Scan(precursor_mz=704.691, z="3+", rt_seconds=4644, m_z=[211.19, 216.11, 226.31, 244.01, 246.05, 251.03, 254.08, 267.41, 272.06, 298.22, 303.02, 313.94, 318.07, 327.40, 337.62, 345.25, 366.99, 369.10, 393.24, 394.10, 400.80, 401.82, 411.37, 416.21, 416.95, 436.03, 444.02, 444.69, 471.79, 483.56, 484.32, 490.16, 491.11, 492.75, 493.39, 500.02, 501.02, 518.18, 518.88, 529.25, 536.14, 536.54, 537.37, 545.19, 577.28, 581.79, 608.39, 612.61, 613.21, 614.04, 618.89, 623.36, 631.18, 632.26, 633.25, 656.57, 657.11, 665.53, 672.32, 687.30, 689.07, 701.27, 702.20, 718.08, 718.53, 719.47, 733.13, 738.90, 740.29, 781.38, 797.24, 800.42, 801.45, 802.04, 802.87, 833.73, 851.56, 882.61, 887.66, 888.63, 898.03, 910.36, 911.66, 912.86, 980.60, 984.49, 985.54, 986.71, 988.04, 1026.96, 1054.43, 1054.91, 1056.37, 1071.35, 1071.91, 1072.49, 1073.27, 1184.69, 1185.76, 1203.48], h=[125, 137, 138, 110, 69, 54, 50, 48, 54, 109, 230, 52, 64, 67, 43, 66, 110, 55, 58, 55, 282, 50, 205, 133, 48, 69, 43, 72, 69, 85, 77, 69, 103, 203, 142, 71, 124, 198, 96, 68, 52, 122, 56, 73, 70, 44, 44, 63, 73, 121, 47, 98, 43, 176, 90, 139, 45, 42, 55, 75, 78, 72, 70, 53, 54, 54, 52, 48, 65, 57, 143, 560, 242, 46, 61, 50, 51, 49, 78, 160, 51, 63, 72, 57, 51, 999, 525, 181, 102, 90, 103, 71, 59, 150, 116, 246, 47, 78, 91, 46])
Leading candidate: [+42.0106]-MENTLSPLLSPSPASEVAAR
Est. probability: 0.99
Alternatives: none close
PTMs: acetylation on the N-terminus
Chemical formula: C90H150N24O32S
Monoisotopic mass: 2111.0569 Da
Matched intensity: 39%
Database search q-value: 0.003
Measured neutral mass: 2111.051 Da
Peaks accounted for:
mz,ion
246.05,y2
416.21,y4
545.19,y5
632.26,y6
800.42,y8
400.80,y8++
984.49,y10
492.75,y10++
536.54,y11++
1184.69,y12
303.02,b2
518.18,b4
631.18,b5
701.27,b6-NH3
910.36,b8-H2O
633.25,y6 isotope
801.45,y8 isotope
985.54,y10 isotope

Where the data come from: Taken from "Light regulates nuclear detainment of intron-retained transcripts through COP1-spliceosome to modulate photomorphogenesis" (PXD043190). Sampled organism(s): Arabidopsis thaliana. Recorded for this sample: genotype: DCS6 overexpression (YFP tag); treatment: immunoprecipitation bait DCS6 (YFP tag). Proteins were digested with trypsin. Acquisition details: instrument Orbitrap Fusion, fragmentation HCD. MS2 resolution: low (0.5 m/z tolerance).